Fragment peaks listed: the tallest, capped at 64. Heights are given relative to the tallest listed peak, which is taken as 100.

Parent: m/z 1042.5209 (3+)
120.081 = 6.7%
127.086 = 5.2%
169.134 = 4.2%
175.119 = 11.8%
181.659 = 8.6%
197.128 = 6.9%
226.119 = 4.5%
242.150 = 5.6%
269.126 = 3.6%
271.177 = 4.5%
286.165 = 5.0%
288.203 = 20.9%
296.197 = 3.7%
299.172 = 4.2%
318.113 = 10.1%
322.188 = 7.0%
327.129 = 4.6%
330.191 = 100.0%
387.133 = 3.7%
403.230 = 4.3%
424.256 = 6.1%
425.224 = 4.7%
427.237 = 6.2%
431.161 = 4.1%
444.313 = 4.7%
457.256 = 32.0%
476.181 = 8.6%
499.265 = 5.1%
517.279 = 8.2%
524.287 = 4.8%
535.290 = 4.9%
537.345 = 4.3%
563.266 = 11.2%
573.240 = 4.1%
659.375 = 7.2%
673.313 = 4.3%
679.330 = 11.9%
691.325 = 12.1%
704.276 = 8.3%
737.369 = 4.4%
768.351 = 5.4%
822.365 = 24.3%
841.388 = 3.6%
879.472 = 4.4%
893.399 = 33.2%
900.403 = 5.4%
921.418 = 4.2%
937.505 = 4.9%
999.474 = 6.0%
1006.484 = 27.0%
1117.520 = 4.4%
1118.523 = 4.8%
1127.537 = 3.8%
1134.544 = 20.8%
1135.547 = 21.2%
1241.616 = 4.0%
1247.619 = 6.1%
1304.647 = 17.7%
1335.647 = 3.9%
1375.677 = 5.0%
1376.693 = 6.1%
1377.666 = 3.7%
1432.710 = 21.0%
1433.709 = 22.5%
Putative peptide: AMDASPMPVVGAINGPAIGAGLQLAMQC[Carbamidomethyl]DLR picked at isotope +1 [0.90]
PTMs: carbamidomethylation on C28; Theoretical neutral mass: 3123.5338 Da; Explained intensity: 60%; Cleavages seen: 20 of 30; Neutral mass: 3124.541 Da (M+1 peak); Residues whose order the peaks leave open: A1-D3, A4-S5, P8-V9, G11-A12, I13-I18
Annotated peaks:
120.081 = 6.7% = ?
127.086 = 5.2% = ?
169.134 = 4.2% = PV-28 internal
175.119 = 11.8% = y1
181.659 = 8.6% = ?
197.128 = 6.9% = PV internal
226.119 = 4.5% = GPA internal
242.150 = 5.6% = LQ internal
269.126 = 3.6% = NGP internal
271.177 = 4.5% = y2-17
286.165 = 5.0% = ?
288.203 = 20.9% = y2
296.197 = 3.7% = PVV internal
299.172 = 4.2% = AIN internal
318.113 = 10.1% = b3
322.188 = 7.0% = ?
327.129 = 4.6% = ?
330.191 = 100.0% = ?
387.133 = 3.7% = ?
403.230 = 4.3% = y3
424.256 = 6.1% = PVVGA internal
425.224 = 4.7% = PMPV internal
427.237 = 6.2% = MPVV internal
431.161 = 4.1% = ?
444.313 = 4.7% = ?
457.256 = 32.0% = ?
476.181 = 8.6% = b5
499.265 = 5.1% = ?
517.279 = 8.2% = ?
524.287 = 4.8% = ?
535.290 = 4.9% = ?
537.345 = 4.3% = PVVGAI internal
563.266 = 11.2% = y4
573.240 = 4.1% = b6
659.375 = 7.2% = ?
673.313 = 4.3% = y5-18
679.330 = 11.9% = y12-18^2+
691.325 = 12.1% = y5
704.276 = 8.3% = b7
737.369 = 4.4% = ?
768.351 = 5.4% = ?
822.365 = 24.3% = y6
841.388 = 3.6% = ?
879.472 = 4.4% = ?
893.399 = 33.2% = y7
900.403 = 5.4% = b9
921.418 = 4.2% = ?
937.505 = 4.9% = ?
999.474 = 6.0% = b10
1006.484 = 27.0% = y8
1117.520 = 4.4% = y9-17
1118.523 = 4.8% = y9-17 isotope
1127.537 = 3.8% = b12
1134.544 = 20.8% = y9
1135.547 = 21.2% = y9 isotope
1241.616 = 4.0% = ?
1247.619 = 6.1% = y10
1304.647 = 17.7% = y11
1335.647 = 3.9% = ?
1375.677 = 5.0% = y12
1376.693 = 6.1% = ?
1377.666 = 3.7% = ?
1432.710 = 21.0% = y13
1433.709 = 22.5% = y13 isotope

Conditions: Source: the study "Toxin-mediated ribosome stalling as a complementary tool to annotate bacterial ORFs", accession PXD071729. The biological source of the sample is Mycobacterium tuberculosis H37Rv. The protease used was trypsin. MS used: Orbitrap Eclipse.